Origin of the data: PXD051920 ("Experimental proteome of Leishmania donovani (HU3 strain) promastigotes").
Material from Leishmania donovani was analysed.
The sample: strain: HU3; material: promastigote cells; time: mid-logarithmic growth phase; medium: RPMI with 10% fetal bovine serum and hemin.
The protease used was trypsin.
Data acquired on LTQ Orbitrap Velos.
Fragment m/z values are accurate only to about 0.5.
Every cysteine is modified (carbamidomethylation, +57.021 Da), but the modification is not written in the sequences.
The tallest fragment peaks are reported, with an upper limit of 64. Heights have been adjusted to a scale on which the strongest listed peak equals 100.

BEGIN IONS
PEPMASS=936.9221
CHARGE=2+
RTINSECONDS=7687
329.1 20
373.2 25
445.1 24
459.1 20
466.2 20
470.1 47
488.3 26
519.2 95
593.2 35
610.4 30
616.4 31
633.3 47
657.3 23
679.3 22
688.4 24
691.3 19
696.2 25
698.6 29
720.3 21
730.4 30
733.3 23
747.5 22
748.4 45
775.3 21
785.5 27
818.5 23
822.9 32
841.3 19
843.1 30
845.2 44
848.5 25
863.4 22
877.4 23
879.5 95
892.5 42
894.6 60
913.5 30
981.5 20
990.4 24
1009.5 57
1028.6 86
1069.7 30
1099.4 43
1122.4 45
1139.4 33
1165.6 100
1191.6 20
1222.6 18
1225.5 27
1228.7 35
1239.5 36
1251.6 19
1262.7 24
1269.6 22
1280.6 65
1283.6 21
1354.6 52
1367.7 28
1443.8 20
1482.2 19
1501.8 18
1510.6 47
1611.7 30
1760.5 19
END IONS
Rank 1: DPCGYDHPLAIDGWEK
Probability: 0.99
Formula: C83H117N21O27S | Matched intensity: 34% | Bonds covered: 11 of 15 | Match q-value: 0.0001 | Measured neutral mass: 1871.830 Da | Order taken from the database: P2-C3, G13-K16
Ions assigned: y_4 (519.2), y_6 (747.5), y_7 (818.5), y_8^2 (466.2), y_9 (1028.6), y_10 (1165.6), y_11 (1280.6), y_12 (1443.8), y_15^2 (879.5), b_3 (373.2), b_5 (593.2), b_7 (845.2), b_11 (1239.5), b_12 (1354.6), y_3-NH3 (445.1)